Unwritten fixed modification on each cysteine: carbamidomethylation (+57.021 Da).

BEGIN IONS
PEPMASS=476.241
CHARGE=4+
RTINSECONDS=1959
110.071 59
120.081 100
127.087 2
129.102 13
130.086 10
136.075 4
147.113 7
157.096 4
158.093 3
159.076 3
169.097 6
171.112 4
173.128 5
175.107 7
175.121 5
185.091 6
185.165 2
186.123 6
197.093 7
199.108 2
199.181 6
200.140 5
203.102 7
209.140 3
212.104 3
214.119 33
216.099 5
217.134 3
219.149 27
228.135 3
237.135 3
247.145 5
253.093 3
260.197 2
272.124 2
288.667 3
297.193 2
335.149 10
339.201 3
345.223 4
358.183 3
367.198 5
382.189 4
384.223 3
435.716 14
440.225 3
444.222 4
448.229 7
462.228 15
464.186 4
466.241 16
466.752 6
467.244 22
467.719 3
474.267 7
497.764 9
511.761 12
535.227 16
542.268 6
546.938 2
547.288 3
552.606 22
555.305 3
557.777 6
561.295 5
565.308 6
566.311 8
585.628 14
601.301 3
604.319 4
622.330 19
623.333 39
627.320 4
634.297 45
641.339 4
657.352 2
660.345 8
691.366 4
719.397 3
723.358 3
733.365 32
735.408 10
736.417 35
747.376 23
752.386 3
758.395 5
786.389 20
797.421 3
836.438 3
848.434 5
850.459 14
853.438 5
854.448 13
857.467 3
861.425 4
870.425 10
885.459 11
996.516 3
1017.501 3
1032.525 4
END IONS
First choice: FVNRSPSPFHVVAECR
Estimated confidence: 99%
Explained intensity: 44%
Fragment matches: 175.121 y1, 335.149 y2, 535.227 y4, 634.297 y5, 733.365 y6, 870.425 y7, 435.716 y7²⁺, 1017.501 y8, 557.777 y9²⁺, 552.606 y14³⁺, 585.628 y15³⁺, 247.145 b2, 604.319 b5, 885.459 b8, 1032.525 b9, 158.093 y1-NH3, 358.183 y6-H2O²⁺, 219.149 a2, 857.467 a8, 157.096 int SP-CO, 171.112 int VA, 185.091 int SP, 209.140 int HV-CO, 237.135 int HV, 272.124 int SPS, 382.189 int PFH, 110.071 imm(H), 120.081 imm(F)
Probably co-isolated: VNLGVGAYR/2 at m/z 474.77, with 214.119 b2, 384.223 b4, 466.241 y4, 565.308 y5, 622.330 y6

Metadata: Species listed for the study: Homo sapiens and Mus musculus. Proteolysis was carried out with trypsin. Fragmentation type: HCD.